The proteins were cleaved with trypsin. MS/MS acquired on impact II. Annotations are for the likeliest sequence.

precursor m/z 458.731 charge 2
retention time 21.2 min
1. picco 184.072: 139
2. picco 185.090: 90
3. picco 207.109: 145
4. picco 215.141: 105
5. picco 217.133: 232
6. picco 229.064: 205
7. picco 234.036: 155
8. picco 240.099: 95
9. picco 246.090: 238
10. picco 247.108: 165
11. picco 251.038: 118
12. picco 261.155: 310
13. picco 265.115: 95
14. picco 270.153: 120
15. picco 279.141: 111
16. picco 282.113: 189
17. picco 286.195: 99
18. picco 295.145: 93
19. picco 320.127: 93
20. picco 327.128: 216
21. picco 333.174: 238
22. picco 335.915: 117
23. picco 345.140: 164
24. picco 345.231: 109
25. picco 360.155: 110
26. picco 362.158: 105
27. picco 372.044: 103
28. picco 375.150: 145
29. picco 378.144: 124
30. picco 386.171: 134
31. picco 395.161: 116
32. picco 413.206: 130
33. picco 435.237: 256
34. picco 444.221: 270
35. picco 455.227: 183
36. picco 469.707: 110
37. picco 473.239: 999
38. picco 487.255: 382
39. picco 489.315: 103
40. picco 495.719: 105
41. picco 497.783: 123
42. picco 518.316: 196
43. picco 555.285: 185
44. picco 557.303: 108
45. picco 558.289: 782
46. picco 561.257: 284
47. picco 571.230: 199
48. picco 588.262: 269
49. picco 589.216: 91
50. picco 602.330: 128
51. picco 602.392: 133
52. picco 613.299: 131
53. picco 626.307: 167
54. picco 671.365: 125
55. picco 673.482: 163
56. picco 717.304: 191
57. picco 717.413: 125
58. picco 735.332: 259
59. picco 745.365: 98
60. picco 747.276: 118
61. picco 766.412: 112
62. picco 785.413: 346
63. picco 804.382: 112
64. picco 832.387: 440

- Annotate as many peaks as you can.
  {"333.17": "y3 +GEK", "558.29": "y5 +PQ", "671.37": "y6 +L", "785.41": "y7 +N", "246.09": "b2 +MN", "229.06": "b2-NH3"}

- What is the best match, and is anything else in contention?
  MNLPQGEK
Chance of being right: 98%

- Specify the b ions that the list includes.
  b2.

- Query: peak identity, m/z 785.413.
  At m/z 785.413 the ion is y7, which denotes the last 7 residues (NLPQGEK), charge 1+.